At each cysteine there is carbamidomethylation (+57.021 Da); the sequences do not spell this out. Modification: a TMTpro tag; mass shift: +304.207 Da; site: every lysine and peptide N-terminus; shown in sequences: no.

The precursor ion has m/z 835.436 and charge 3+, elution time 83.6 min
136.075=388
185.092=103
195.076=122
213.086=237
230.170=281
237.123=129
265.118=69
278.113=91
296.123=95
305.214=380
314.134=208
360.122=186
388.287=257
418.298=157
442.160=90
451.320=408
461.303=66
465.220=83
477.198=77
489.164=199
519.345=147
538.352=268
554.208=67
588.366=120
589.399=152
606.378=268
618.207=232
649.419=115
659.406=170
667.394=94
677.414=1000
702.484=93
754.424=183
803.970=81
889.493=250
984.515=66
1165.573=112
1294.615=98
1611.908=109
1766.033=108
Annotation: 451.320 y1+, 538.352 y2+, 667.394 y3+, 754.424 y4+, 984.515 y6+, 418.298 b1+, 519.345 b2+, 606.378 b3+, 677.414 b4+, 889.493 b6+, 1165.573 b8+, 1294.615 b9+, 588.366 b3-H2O+, 659.406 b4-H2O+, 649.419 a4+, 185.092 int. PD-CO, 213.086 int. PD, 360.122 int. PDM(ox), 489.164 int. PDM(ox)E, 618.207 int. PDM(ox)EE, 305.214 intact tag
Peptide: ITSAPDM(ox)EEILTESESK (firm, 99%)
PTMs: oxidation on M7; Formula: C94[13C]14H180N20[15N]4O40S; Share of listed intensity explained: 65%; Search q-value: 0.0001; Source protein: Translin-associated protein X (Tsnax, Q9QZE7); Taxon: Mus musculus; Residues whose order the peaks leave open: P5-D6, M7-E8, T12-E13

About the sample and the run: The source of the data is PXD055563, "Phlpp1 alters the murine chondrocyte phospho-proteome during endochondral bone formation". The sample analysed here came from Mus musculus. Conditions of this sample: material: chondrocytes; extract: total protein (unenriched); fraction: 04. Protein digestion was performed with trypsin. MS instrument: Orbitrap Fusion Lumos.